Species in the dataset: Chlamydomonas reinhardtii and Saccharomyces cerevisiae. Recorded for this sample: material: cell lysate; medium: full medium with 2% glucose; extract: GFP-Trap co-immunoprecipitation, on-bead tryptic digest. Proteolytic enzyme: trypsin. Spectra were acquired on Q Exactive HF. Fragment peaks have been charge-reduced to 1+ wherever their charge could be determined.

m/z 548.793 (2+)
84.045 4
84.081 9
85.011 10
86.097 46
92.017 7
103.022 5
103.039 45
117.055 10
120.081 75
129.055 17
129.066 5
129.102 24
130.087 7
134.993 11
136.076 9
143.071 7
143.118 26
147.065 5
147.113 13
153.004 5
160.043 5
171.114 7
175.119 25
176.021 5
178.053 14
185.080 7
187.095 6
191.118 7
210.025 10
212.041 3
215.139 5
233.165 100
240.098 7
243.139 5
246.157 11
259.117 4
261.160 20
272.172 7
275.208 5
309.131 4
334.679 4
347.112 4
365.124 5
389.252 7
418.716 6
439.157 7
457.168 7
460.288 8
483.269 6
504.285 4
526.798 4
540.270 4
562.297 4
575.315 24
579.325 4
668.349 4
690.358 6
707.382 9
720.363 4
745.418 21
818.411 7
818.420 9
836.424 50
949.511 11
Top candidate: FIEQW(kyn)NKK
Estimated confidence: 0.90
Competing matches: none in contention
Mods: oxidation to kynurenine on W5; Elemental formula: C51H77N13O14; Bonds covered: 7 of 7; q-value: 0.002; From protein: ATP-dependent 6-phosphofructokinase subunit alpha (PFK1, P16861); Protein positions: 884-891; Precursor neutral mass: 1095.571 Da
What each peak is:
- 147.113: y1
- 275.208: y2
- 389.252: y3
- 579.325: y4
- 707.382: y5
- 836.424: y6
- 418.716: y6²⁺
- 949.511: y7
- 261.160: b2
- 129.102: y1-H2O
- 130.087: y1-NH3
- 562.297: y4-NH3
- 690.358: y5-NH3
- 818.420: y6-H2O
- 233.165: a2
- 84.045: imm(E-H2O)
- 84.081: imm(K-NH3)
- 86.097: imm(L/I)
- 120.081: imm(F)